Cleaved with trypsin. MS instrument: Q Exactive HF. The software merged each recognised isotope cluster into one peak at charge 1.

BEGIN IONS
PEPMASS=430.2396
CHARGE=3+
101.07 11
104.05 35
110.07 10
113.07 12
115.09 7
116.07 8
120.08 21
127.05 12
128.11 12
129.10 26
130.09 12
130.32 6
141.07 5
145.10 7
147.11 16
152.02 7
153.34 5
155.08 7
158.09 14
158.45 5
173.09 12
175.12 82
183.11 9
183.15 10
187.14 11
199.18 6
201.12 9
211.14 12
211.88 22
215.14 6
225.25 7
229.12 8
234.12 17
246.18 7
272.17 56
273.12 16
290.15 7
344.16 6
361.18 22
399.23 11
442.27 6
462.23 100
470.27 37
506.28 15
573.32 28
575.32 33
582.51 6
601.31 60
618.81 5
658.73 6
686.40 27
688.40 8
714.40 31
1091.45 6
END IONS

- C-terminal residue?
  Residue: arginine (R).

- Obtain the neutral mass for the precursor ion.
  Evaluating 3 × (m/z − 1.00728) gives 1287.697 Da.

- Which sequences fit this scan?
  RLEAMLITADR, 0.99

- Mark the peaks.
  104.05 -> immonium M, 145.10 -> internal-TA-CO, 155.08 -> internal-TA-H2O, 158.09 -> y1-NH3+, 173.09 -> internal-TA, 175.12 -> y1+, 187.14 -> internal-IT-CO, 215.14 -> internal-IT, 273.12 -> y2-NH3+, 290.15 -> y2+, 344.16 -> y3-NH3+, 361.18 -> y3+, 399.23 -> b3+, 442.27 -> a4+, 462.23 -> y4+, 470.27 -> b4+, 575.32 -> y5+, 601.31 -> b5+, 686.40 -> a6+, 688.40 -> y6+, 714.40 -> b6+

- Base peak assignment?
  m/z 462.23, ion y4+, the last 4 residues (TADR), charge 1+.

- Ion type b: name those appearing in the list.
  b3, b4, b5 and b6.